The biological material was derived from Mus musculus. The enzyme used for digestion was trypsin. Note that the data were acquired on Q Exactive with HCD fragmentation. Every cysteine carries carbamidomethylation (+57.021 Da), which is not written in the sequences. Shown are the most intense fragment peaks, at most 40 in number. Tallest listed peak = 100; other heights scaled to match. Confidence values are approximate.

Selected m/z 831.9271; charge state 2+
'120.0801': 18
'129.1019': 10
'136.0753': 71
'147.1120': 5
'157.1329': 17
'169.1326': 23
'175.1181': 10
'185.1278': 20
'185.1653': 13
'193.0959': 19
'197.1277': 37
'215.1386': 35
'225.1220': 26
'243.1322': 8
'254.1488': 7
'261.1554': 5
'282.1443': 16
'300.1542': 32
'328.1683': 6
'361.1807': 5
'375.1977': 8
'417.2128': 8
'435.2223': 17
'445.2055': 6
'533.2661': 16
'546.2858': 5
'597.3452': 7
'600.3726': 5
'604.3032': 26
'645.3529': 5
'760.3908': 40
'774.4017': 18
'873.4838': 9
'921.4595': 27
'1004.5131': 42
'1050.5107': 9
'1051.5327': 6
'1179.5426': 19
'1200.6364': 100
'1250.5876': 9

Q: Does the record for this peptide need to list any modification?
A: Yes, formylation on K9.

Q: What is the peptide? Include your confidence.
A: EIGYPVMIK(+27.99)ASAGGGGK
ID confidence: strong
Next best: n/a

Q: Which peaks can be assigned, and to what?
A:
* 147.11 = y1
* 261.16 = y3
* 375.20 = y5
* 533.27 = y7
* 604.30 = y8
* 760.39 = y9
* 873.48 = y10
* 1004.51 = y11
* 1200.64 = y13
* 243.13 = b2
* 300.15 = b3
* 129.10 = y1-H2O
* 225.12 = b2-H2O
* 282.14 = b3-H2O
* 445.21 = b4-H2O
* 215.14 = a2
* 169.13 = int(PV-CO)
* 197.13 = int(PV)
* 328.17 = int(PVM)
* 417.21 = int(GYPV)
* 597.35 = int(PVMIK(+27.99))
* 136.08 = immonium Y

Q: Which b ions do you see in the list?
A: b2 and b3.

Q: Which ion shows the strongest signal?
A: m/z 1200.6364: y13, the last 13 residues (PVMIKASAGGGGK), charge 1+.

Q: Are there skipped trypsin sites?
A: None present.

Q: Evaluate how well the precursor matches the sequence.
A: Expected m/z 831.9296; deviation -3.0 ppm.